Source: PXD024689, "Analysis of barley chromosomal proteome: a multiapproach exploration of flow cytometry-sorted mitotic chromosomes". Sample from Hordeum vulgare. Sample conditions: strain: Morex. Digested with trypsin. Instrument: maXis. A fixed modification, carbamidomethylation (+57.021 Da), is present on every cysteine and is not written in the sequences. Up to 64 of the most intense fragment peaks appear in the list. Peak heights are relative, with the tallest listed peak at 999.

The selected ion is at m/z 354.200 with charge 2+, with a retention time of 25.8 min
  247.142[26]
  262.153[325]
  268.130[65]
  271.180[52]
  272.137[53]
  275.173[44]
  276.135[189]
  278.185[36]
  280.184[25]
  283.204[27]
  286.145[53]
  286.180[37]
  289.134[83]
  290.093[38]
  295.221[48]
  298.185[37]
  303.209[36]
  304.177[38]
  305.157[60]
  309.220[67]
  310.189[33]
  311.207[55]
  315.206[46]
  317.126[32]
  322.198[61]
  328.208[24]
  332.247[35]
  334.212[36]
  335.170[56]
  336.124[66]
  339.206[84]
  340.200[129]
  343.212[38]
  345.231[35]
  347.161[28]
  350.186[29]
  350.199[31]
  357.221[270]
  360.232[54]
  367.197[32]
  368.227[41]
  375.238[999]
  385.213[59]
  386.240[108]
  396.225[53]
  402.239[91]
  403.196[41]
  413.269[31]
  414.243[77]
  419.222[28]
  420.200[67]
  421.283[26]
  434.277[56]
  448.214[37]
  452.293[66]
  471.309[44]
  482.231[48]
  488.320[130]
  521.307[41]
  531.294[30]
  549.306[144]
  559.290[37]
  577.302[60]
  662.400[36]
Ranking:
- GAFGLSR: 0.40
Observed mass: 706.385 Da
Interpreted peaks: 375.238 is y3 | 262.153 is y2 | 357.221 is y3-H2O | 276.135 is b3 | 414.243 is y4-H2O